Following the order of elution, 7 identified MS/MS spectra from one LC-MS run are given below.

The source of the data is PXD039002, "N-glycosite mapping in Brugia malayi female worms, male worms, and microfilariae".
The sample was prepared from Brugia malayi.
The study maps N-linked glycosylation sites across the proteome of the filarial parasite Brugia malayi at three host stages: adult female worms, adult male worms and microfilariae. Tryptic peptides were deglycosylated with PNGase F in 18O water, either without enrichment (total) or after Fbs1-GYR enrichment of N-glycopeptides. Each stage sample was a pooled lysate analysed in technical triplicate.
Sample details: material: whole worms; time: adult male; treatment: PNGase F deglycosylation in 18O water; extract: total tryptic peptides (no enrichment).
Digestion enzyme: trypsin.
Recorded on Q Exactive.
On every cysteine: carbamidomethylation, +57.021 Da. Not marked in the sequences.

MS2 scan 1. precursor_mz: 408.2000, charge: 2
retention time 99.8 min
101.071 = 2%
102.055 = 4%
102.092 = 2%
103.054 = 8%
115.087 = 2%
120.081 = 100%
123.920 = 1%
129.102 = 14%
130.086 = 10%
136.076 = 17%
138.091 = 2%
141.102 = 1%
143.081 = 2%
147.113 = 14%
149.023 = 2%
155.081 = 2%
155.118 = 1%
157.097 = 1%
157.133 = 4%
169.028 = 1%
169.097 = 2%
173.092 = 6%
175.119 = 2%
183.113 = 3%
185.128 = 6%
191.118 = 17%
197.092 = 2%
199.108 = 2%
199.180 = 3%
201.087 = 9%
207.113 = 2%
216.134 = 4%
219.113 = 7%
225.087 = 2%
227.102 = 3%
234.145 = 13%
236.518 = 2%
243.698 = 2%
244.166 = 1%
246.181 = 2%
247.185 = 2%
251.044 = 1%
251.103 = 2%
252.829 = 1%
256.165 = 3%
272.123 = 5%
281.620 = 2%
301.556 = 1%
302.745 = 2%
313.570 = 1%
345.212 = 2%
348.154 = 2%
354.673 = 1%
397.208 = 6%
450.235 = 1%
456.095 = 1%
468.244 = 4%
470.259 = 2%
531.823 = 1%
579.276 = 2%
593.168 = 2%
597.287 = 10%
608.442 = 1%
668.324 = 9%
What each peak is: 102.06 immonium E | 120.08 immonium F | 129.10 y1-H2O | 130.09 y1-NH3 | 136.08 immonium Y | 147.11 y1 | 173.09 internal-AE-CO | 191.12 a2 | 201.09 internal-AE | 216.13 y2-H2O | 219.11 b2 | 234.15 y2 | 251.10 internal-YS | 272.12 internal-AEA | 348.15 b3 | 397.21 y3 | 450.24 y4-H2O | 468.24 y4 | 579.28 y5-H2O | 597.29 y5 | 668.32 y6
Peptide: FAEAYSK
Certainty: high, 99%
PTMs: none
Monoisotopic mass: 814.3861 Da
Protein's organism: Brugia malayi

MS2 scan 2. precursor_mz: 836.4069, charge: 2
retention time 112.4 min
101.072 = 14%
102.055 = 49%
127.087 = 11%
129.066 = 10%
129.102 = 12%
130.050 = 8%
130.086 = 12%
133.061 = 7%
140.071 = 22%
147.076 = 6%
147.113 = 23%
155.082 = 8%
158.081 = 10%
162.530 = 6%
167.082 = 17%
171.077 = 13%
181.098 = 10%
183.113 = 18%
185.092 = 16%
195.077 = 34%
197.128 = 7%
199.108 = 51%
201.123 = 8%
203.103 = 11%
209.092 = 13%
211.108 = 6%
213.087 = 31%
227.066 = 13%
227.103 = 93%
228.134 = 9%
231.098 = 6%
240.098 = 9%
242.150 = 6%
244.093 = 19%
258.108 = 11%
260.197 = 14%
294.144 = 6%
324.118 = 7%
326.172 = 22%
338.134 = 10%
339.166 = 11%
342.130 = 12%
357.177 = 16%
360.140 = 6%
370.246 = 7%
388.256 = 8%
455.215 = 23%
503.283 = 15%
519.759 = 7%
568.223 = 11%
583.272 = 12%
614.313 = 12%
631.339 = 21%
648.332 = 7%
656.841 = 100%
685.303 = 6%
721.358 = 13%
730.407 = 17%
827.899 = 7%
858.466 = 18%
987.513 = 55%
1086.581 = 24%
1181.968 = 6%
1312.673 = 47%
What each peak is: 101.07 immonium Q | 102.06 a1 | 129.10 y1-H2O | 130.09 y1-NH3 | 147.11 y1 | 199.11 internal-EP-CO | 203.10 a2 | 209.09 internal-EP-H2O | 213.09 b2-H2O | 227.10 internal-EP | 228.13 internal-QV | 231.10 b2 | 240.10 internal-EQ-H2O | 242.15 internal-QL | 244.09 internal-QD | 258.11 internal-EQ | 260.20 y2 | 326.17 internal-PEV | 339.17 internal-VEQ-H2O | 342.13 b3-H2O | 357.18 internal-VEQ | 360.14 b3 | 370.25 y3-H2O | 388.26 y3 | 455.22 internal-EPEV | 503.28 y4 | 568.22 b5-H2O | 583.27 internal-PEVEQ | 614.31 y5-NH3 | 631.34 y5 | 648.33 y11-NH3^2 | 656.84 y11^2 | 685.30 b6 | 721.36 y12^2 | 730.41 y6 | 827.90 prec-NH3^2 | 858.47 y7 | 987.51 y8 | 1086.58 y9 | 1312.67 y11
Peptide: ETEPEVEQVQDQLK
Certainty: high, 99%
PTMs: none
Monoisotopic mass: 1670.7999 Da
Protein's organism: Brugia malayi

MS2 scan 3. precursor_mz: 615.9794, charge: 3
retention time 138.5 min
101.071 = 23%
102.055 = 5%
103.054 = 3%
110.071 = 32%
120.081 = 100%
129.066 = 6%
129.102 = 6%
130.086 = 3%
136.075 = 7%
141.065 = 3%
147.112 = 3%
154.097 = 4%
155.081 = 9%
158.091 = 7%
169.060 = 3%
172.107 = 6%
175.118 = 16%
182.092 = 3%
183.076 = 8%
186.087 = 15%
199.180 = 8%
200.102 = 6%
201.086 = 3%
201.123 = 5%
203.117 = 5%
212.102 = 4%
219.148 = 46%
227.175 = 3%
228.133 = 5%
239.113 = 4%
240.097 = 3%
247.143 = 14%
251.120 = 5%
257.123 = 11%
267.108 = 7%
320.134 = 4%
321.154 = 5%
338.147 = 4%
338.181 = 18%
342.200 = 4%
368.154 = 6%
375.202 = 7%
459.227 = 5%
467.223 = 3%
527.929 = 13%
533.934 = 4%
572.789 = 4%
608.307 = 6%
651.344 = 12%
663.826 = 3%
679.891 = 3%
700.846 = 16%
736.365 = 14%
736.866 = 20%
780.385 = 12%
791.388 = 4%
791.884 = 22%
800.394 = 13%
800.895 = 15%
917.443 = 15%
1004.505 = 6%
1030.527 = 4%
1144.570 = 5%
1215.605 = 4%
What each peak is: 101.07 immonium Q | 102.06 immonium E | 110.07 immonium H | 120.08 immonium F | 129.07 internal-AG | 136.08 immonium Y | 158.09 y1-NH3 | 172.11 internal-QA-CO | 175.12 y1 | 183.08 internal-EA-H2O | 186.09 internal-GQ | 200.10 internal-QA | 201.09 internal-EA | 219.15 a2 | 228.13 internal-VQ | 239.11 internal-HE-CO | 247.14 b2 | 257.12 internal-QAG | 267.11 internal-HE | 320.13 internal-HEA-H2O | 321.15 y2-NH3 | 338.15 internal-HEA | 338.18 y2 | 375.20 b3 | 459.23 y7^2 | 467.22 y3 | 533.93 y14^3 | 572.79 y9^2 | 608.31 y10^2 | 651.34 y5 | 663.83 y11-NH3^2 | 700.85 y12^2 | 736.37 y13^2 | 736.87 y13^2 13C | 780.39 y6 | 791.39 y14-H2O^2 | 791.88 y14-NH3^2 | 800.39 y14^2 | 800.90 y14^2 13C | 917.44 y7 | 1030.53 y8 | 1144.57 y9 | 1215.61 y10
Peptide: FVQAGQANIHEAIEYR
Certainty: high, 99%
PTMs: none
Monoisotopic mass: 1844.9169 Da
Protein's organism: Brugia malayi

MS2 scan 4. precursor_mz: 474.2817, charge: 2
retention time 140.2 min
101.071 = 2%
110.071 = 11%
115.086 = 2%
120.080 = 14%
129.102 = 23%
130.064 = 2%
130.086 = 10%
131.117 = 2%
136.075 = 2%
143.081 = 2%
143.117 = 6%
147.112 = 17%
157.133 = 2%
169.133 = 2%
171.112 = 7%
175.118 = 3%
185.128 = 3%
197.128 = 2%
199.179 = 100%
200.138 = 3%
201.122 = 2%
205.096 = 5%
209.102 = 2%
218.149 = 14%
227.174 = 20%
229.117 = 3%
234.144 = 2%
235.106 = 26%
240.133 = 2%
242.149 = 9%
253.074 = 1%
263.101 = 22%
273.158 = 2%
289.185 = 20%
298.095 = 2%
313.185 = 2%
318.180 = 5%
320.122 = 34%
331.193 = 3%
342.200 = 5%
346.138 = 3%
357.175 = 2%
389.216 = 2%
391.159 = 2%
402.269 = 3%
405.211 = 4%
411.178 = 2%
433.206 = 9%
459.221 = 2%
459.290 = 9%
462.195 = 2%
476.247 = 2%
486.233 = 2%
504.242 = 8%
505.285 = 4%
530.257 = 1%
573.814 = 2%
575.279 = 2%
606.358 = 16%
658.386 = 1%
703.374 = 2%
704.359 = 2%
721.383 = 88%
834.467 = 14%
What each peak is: 115.09 internal-AA-CO | 120.08 immonium F | 129.10 y1-H2O | 130.09 y1-NH3 | 143.08 internal-AA | 143.12 internal-GL-CO | 147.11 y1 | 157.13 internal-LA-CO | 171.11 internal-GL | 185.13 internal-LA | 199.18 a2 | 200.14 y2-H2O | 201.12 y2-NH3 | 205.10 internal-FG | 218.15 y2 | 227.17 b2 | 229.12 internal-ID | 235.11 internal-DF-CO | 242.15 internal-GLA | 263.10 internal-DF | 289.19 y3 | 313.19 internal-GLAA | 318.18 internal-FGL | 320.12 internal-DFG | 342.20 b3 | 389.22 internal-FGLA | 402.27 y4 | 433.21 internal-IDFG | 459.29 y5 | 606.36 y6 | 703.37 y7-H2O | 704.36 y7-NH3 | 721.38 y7 | 834.47 y8
Peptide: LIDFGLAAK
Certainty: high, 99%
PTMs: none
Monoisotopic mass: 946.5488 Da
Protein's organism: Brugia malayi

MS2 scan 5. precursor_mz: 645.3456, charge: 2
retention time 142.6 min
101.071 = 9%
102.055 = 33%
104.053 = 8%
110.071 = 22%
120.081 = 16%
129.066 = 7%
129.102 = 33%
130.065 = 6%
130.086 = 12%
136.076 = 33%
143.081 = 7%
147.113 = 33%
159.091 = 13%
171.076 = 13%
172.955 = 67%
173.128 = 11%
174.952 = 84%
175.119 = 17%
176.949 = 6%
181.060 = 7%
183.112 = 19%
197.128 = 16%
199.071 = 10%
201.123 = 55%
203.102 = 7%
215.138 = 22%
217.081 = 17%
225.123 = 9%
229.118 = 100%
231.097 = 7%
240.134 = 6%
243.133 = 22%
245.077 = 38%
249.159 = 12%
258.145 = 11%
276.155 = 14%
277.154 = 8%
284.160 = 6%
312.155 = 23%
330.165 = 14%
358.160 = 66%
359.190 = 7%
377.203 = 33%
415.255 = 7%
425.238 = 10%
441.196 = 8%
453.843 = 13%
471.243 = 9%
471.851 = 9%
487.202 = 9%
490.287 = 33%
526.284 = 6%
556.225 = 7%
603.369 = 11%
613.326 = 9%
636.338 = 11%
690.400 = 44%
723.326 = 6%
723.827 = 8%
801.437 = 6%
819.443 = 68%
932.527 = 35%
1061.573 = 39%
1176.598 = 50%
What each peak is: 102.06 immonium E | 129.10 y1-H2O | 130.09 y1-NH3 | 147.11 y1 | 197.13 internal-LT-H2O | 199.07 internal-ES-H2O | 201.12 a2 | 203.10 internal-TE-CO | 215.14 internal-LT | 217.08 internal-ES | 225.12 internal-EL-H2O | 229.12 b2 | 231.10 internal-TE | 243.13 internal-EL | 245.08 internal-DE | 258.15 y2-H2O | 276.16 y2 | 330.17 a3 | 358.16 b3 | 359.19 y3-H2O | 377.20 y3 | 415.26 internal-SILT | 471.24 b4 | 487.20 internal-DELE | 490.29 y4 | 603.37 y5 | 636.34 prec-H2O^2 | 690.40 y6 | 801.44 y7-H2O | 819.44 y7 | 932.53 y8 | 1061.57 y9 | 1176.60 y10
Peptide: IDELESILTEK
Certainty: high, 99%
PTMs: none
Monoisotopic mass: 1288.6762 Da
Protein's organism: Brugia malayi

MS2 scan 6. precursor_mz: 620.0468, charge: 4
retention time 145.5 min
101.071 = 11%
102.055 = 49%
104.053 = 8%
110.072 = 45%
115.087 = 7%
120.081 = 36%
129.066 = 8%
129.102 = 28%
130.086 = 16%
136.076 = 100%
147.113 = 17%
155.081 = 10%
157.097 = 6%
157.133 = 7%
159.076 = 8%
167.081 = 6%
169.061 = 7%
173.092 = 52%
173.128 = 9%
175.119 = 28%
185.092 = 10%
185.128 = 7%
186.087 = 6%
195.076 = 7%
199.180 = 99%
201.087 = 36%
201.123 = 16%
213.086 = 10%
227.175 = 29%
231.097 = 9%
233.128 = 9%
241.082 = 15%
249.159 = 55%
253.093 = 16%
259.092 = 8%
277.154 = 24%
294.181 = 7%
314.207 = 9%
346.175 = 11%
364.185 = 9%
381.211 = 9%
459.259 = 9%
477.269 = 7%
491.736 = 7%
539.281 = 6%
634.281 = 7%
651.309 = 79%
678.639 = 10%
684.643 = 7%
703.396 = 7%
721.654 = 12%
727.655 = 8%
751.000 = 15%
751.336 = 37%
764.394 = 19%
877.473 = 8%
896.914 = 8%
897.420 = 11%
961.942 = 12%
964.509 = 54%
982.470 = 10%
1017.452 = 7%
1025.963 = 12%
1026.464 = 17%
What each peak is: 101.07 immonium Q | 102.06 immonium E | 104.05 immonium M | 110.07 immonium H | 120.08 immonium F | 129.10 y1-H2O | 130.09 y1-NH3 | 147.11 y1 | 199.18 a2 | 227.18 b2 | 277.15 y2-NH3 | 294.18 y2 | 364.19 y3-NH3 | 381.21 y3 | 491.74 y9^2 | 539.28 y5 | 751.00 y21^3 | 751.34 y21^3 13C | 896.91 y17^2 | 897.42 y17^2 13C | 982.47 y9 | 1017.45 y19-NH3^2 | 1025.96 y19^2 | 1026.46 y19^2 13C
Peptide: LIAEEEGQSAHDKSPSMQSASFK
Certainty: fairly high, 90%
PTMs: none
Monoisotopic mass: 2476.1540 Da
Protein's organism: Brugia malayi

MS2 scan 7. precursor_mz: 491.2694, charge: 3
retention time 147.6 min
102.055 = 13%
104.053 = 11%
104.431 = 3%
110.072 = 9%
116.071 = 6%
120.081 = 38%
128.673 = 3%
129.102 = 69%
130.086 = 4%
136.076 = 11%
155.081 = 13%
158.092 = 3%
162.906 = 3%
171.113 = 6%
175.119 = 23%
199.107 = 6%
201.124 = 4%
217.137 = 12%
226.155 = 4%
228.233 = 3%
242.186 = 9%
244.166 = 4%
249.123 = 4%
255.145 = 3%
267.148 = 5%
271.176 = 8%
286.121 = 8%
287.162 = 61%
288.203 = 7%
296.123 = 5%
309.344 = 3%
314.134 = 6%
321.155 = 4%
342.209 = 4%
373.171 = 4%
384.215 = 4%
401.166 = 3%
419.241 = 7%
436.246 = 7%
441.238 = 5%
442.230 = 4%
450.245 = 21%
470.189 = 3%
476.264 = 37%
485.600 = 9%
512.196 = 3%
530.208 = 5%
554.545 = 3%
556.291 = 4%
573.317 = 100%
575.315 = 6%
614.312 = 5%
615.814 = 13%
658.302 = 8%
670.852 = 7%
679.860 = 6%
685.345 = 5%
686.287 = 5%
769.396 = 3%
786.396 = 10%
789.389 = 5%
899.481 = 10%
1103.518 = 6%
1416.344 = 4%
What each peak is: 102.06 immonium E | 104.05 immonium M | 155.08 internal-PG | 158.09 y1-NH3 | 171.11 internal-PT-CO | 175.12 y1 | 199.11 internal-PT | 226.16 internal-KP | 242.19 b2 | 271.18 y2-NH3 | 286.12 internal-PGM | 287.16 y5^2 | 288.20 y2 | 296.12 internal-PTD-H2O | 314.13 internal-PTD | 342.21 b6^2 | 401.17 internal-PTDS | 419.24 y3 | 441.24 b8-H2O^2 | 442.23 internal-KPTD | 450.25 b8^2 | 476.26 y4 | 530.21 internal-PTDSE | 556.29 y5-NH3 | 573.32 y5 | 615.81 y11^2 | 670.85 y12-H2O^2 | 679.86 y12^2 | 789.39 y7 | 899.48 b8
Peptide: LKKPTDSEPGMIR
Certainty: high, 99%
PTMs: none
Monoisotopic mass: 1470.7864 Da